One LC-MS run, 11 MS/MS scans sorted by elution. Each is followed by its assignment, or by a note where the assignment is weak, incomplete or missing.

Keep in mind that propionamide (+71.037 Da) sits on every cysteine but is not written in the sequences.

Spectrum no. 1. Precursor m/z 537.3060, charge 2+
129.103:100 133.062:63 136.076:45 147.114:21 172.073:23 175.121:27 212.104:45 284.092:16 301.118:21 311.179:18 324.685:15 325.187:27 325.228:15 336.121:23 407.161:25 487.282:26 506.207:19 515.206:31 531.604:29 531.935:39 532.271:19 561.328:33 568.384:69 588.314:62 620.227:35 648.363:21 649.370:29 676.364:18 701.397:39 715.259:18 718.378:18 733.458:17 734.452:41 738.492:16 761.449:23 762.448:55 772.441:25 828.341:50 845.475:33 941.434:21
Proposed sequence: GDYAVPVKPK (low)
Annotation: y1-H2O at 129.103 | Imm-Y at 136.076 | y1 at 147.114 | b3 at 336.121 | b4 at 407.161 | y5 at 568.384 | y7 at 738.492
Likely co-fragmented peptide: GNEAIGEGAVR, charge 2, m/z 536.77; its peaks: b2 at 172.073 | y1 at 175.121 | b3 at 301.118 | y6 at 588.314 | y7 at 701.397 | y8 at 772.441

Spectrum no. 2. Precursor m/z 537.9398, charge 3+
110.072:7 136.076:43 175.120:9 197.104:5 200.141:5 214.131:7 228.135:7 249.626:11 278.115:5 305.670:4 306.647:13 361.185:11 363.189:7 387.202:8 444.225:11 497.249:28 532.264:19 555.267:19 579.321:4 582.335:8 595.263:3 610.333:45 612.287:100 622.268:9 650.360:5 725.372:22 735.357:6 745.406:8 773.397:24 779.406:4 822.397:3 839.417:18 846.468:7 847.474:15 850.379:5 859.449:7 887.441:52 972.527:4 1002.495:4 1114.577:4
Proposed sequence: GK[Acetyl]PGEVYNIGGHGER (low) / [Acetyl]-GKPGEVYNIGGHGER (low)
From protein: dTDP-glucose 4,6-dehydratase (SAMN02745219_01296, A0A1M6EVK8)
Location: 246-260
Annotation for the first candidate: Imm-H at 110.072 | Imm-Y at 136.076 | y1 at 175.120 | a2 at 200.141 | b2 at 228.135 | y4(2+) at 249.626 | int. YN at 278.115 | b6(2+) at 305.670 | y6(2+) at 306.647 | y3 at 361.185 | y7(2+) at 363.189 | b7(2+) at 387.202 | b8(2+) at 444.225 | precursor-NH3(3+) at 532.264 | y5 at 555.267 | y6-NH3 at 595.263 | y6 at 612.287 | y7 at 725.372 | b7 at 773.397 | y8-NH3 at 822.397 | y8 at 839.417 | b8 at 887.441 | y9 at 1002.495

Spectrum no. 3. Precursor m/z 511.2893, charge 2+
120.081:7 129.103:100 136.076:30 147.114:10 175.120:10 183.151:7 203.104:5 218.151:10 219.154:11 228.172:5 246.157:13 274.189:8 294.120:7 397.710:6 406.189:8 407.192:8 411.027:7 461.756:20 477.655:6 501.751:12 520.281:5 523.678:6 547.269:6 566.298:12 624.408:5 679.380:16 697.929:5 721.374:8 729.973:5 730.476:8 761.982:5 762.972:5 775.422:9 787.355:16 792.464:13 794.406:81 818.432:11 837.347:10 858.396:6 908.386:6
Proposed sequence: VKDIYEVR (high)
Modifications: none
Formula: C46H76N12O14
Order taken from the database: Y5-E6
Annotation: Imm-Y at 136.076 | y1 at 175.120 | b2 at 228.172 | y2 at 274.189 | y6(2+) at 397.710 | y7(2+) at 461.756 | int. KDIY at 520.281 | y4 at 566.298 | y5 at 679.380 | y6 at 794.406

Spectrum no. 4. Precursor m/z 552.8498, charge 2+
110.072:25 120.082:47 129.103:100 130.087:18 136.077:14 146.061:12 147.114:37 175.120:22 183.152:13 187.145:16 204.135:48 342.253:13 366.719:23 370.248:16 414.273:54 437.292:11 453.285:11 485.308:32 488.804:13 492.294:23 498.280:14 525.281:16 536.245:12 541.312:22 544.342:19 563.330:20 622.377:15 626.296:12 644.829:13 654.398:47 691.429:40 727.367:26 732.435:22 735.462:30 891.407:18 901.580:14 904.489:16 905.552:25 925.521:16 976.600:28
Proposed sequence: not identified

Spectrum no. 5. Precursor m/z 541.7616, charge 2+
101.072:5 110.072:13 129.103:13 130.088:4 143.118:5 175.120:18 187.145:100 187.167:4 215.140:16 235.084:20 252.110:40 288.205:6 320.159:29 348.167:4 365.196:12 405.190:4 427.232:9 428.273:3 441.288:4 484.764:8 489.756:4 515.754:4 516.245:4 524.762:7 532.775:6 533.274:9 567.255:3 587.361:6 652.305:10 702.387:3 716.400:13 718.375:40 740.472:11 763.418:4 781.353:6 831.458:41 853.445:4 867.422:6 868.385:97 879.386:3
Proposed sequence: TISENSFER (moderate)
Annotation: y1 at 175.120 | a2 at 187.145 | b2 at 215.140 | y5 at 652.305 | y6 at 781.353 | y7 at 868.385

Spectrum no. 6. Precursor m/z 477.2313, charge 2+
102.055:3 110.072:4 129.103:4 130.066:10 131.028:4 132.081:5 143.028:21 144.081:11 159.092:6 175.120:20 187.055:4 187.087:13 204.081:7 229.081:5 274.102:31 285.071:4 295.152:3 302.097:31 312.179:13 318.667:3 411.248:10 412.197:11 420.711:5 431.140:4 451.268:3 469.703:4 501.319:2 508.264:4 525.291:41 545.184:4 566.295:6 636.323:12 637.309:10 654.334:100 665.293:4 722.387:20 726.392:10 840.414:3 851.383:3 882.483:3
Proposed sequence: GCGVDYIR (moderate)
Annotation: y1 at 175.120 | a2 at 204.081 | y3 at 451.268 | y4 at 566.295 | y6 at 722.387

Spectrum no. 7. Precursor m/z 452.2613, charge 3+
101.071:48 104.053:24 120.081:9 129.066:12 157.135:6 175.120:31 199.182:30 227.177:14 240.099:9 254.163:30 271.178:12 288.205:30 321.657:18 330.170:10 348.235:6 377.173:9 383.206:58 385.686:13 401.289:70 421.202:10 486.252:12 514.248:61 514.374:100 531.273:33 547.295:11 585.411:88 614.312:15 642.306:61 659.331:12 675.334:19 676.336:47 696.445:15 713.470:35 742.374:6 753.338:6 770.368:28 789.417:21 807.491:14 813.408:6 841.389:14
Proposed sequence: [Acetyl]-MVEPRWLILR (low)
Annotation: Imm-M at 104.053 | y1 at 175.120 | y2-NH3 at 271.178 | y2 at 288.205 | int. EPR at 383.206 | y3 at 401.289 | y4 at 514.374

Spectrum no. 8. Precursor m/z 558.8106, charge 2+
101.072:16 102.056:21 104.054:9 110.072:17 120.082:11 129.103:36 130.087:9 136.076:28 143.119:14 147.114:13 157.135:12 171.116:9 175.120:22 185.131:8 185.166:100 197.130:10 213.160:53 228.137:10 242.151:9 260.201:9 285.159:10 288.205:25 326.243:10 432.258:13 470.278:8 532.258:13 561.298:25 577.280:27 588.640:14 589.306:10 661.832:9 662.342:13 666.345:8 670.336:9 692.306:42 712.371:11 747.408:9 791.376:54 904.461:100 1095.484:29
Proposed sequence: VILVDCDLR (high)
Modifications: only the fixed ones
Formula: C48H85N13O15S
Order taken from the database: V1-I2, C6-D7
Annotation: y1 at 175.120 | a2 at 185.166 | b2 at 213.160 | y2 at 288.205 | b3 at 326.243 | y4 at 577.280 | y5 at 692.306 | y6 at 791.376 | y7 at 904.461

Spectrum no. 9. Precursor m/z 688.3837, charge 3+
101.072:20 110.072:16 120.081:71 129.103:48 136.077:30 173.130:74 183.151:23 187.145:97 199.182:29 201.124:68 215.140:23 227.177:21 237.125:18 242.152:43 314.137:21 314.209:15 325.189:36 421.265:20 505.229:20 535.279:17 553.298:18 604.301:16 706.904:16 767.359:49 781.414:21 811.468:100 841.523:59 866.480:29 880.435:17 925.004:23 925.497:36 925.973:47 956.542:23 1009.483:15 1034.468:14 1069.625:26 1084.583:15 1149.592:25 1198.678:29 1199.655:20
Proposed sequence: not identified

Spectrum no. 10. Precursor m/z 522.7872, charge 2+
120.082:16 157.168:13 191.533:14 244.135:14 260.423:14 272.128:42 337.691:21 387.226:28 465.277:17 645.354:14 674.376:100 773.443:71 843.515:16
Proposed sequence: EAAVKELER (very low)
Annotation: y5(2+) at 337.691 | y6(2+) at 387.226 | y5 at 674.376 | y6 at 773.443

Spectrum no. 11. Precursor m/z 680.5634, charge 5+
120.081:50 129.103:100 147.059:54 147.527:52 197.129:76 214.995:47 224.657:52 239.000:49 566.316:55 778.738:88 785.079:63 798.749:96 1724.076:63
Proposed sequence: none found

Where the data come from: Biological source: Desulfofundulus sp. TPOSR. Sample conditions: strain: TPOSR (DSM 110707); genome: GCF_011393055.1; material: cells; treatment: lactate (20 mM) as electron donor; time: mid-exponential phase. The protein sample was treated with trypsin for digestion. Fragmentation by HCD; spectra measured on Orbitrap Exploris 480.